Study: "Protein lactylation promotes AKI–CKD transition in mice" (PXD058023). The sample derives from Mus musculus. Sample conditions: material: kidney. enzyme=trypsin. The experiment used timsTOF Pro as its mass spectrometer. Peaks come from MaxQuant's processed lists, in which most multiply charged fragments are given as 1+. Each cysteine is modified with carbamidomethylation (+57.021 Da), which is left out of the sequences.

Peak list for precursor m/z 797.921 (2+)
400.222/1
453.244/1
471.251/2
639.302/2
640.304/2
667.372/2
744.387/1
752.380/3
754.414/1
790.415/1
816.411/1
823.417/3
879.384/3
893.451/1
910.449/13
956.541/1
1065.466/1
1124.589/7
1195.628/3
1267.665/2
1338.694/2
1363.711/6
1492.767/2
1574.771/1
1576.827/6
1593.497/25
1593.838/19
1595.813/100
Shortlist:
#1 VASAAAK[hydroxyisobutyryl]SALEEFSK: uncertain
Neutral mass: 1593.827 Da
Fragment annotation:
mz,ion
910.449,y8
1124.589,y9
823.417,y7
1195.628,y10
752.380,y6
667.372,b7-H2O
471.251,b6
639.302,y5
400.222,b5
956.541,b10
453.244,b6-H2O
754.414,b8-H2O